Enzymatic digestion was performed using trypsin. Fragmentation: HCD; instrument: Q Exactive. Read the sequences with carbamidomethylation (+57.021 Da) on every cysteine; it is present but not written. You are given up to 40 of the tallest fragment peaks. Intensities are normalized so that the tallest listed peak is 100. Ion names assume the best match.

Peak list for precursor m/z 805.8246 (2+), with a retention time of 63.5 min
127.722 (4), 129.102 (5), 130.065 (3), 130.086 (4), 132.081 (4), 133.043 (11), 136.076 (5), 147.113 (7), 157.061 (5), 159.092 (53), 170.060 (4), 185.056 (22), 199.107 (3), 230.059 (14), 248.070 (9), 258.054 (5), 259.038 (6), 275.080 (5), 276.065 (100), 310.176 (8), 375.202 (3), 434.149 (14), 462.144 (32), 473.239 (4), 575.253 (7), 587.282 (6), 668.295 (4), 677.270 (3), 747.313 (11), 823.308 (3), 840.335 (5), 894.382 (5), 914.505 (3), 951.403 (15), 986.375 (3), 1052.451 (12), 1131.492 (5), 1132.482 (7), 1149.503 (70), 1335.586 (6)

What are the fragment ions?
129.10 -> y1-H2O | 130.09 -> y1-NH3 | 133.04 -> a1 | 136.08 -> immonium Y | 147.11 -> y1 | 159.09 -> immonium W | 199.11 -> int(PT) | 248.07 -> a2 | 258.05 -> b2-H2O | 275.08 -> int(CN) | 276.07 -> b2 | 310.18 -> y2 | 434.15 -> a3 | 462.14 -> b3 | 473.24 -> y3 | 575.25 -> y9++ | 587.28 -> y4 | 668.30 -> y10++ | 677.27 -> int(PTGFCN) | 747.31 -> y5 | 894.38 -> y6 | 951.40 -> y7 | 1052.45 -> y8 | 1131.49 -> y9-H2O | 1132.48 -> y9-NH3 | 1149.50 -> y9 | 1335.59 -> y10

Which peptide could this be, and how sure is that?
CDWPTGFCNYYK [0.99]

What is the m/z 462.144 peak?
m/z 462.144 is labelled b3, which refers to the first 3 residues (CDW), charge 1+.

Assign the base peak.
The ion observed at m/z 276.065 is b2. It represents the first 2 residues (CD), charge 1+.

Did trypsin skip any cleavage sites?
Count: 0.

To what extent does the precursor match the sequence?
Compared with the calculated m/z (805.8238), the error amounts to +1.0 ppm.